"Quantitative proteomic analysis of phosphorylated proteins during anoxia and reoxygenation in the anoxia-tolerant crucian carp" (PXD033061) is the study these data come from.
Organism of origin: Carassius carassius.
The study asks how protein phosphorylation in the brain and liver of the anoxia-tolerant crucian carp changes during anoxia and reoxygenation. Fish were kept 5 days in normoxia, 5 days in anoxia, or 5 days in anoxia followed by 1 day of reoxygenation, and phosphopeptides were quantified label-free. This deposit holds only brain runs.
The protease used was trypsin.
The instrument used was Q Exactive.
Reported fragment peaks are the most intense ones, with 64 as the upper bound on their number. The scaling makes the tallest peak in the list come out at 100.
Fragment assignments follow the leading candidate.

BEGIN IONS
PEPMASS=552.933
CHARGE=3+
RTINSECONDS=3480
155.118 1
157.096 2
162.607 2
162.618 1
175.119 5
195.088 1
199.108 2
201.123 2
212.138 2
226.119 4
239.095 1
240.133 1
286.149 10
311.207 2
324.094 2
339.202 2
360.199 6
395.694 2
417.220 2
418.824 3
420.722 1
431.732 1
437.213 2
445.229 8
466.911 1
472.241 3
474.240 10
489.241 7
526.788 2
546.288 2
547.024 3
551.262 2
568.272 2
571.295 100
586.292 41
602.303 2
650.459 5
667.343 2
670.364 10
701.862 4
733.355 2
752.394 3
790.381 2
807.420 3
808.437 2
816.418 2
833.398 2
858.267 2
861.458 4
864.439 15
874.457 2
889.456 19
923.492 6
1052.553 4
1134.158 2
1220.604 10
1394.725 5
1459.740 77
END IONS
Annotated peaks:
- b2, 157.10
- y1, 175.12
- int GH, 195.09
- b3-H3PO4, 226.12
- y6²⁺, 286.15
- b3, 324.09
- b4-H3PO4, 339.20
- y3, 360.20
- y8-NH3²⁺, 395.69
- y4, 417.22
- b9-H3PO4²⁺, 445.23
- y5, 474.24
- y11²⁺, 546.29
- y6, 571.30
- y12-NH3²⁺, 602.30
- y13²⁺, 667.34
- y7, 670.36
- y14-H3PO4²⁺, 701.86
- b8-H3PO4, 752.39
- y8, 807.42
- y9, 864.44
- b9-H3PO4, 889.46
- y12, 1220.60
- y15-H3PO4, 1459.74
Peptide call: VGS[Phospho]LENIGHVPGGGQR - firm
Modifications: phosphorylation on S3; Molecular formula: C66H110N23O25P; Cleavages seen: 12 of 15; Residues whose order the peaks leave open: V1-G2, N6-I7, G14-Q15